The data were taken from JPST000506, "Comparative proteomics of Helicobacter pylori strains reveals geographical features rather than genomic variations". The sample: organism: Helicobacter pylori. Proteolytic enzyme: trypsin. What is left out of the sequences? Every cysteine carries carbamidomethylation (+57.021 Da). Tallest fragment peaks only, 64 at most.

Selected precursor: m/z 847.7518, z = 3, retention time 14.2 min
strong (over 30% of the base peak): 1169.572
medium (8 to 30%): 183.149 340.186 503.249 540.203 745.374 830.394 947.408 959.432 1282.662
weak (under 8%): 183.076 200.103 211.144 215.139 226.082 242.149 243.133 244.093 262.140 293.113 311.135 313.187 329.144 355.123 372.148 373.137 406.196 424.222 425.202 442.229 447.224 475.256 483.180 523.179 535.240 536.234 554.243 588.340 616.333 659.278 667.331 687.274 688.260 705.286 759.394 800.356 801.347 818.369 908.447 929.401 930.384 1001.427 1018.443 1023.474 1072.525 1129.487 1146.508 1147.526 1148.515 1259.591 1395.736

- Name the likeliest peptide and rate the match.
  ENEQGFLEAQIIPIEYLEYDK (firm)

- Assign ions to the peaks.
  y9 1169.572 | y7 959.432 | y10 1282.662 | internal IP-CO 183.149 | internal PIE 340.186 | internal PIEYLE 745.374 | b5-H2O 540.203 | b8 947.408 | internal PIEY 503.249 | y6 830.394 | internal AQ 200.103 | internal LE 243.133 | y5 667.331 | b10 1146.508 | y4 554.243 | b7-NH3 801.347 | internal IP 211.144 | y3 425.202 | b7 818.369 | b6 705.286 | y8 1072.525 | b6-NH3 688.260 | b6-H2O 687.274 | b8-NH3 930.384 | internal PIEYL 616.333 | internal IEY 406.196 | b10-NH3 1129.487 | internal EAQ 329.144 | y2 262.140 | b9 1018.443 | b11 1259.591 | b2-H2O 226.082 | b2 244.093 | b3-H2O 355.123 | internal LEAQ 442.229 | y11 1395.736 | internal EAQ-H2O 311.135 | b9-NH3 1001.427 | y4-H2O 536.234 | b4-H2O 483.180 | b7-H2O 800.356 | internal QI 242.149 | b8-H2O 929.401 | internal EY 293.113 | internal AQI 313.187 | internal EYLE 535.240 | internal LE-CO 215.139 | internal GFLE 447.224 | b3 373.137

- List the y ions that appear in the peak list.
  y2, y3, y4, y5, y6, y7, y8, y9, y10 and y11.

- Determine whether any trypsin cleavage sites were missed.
  The peptide contains none.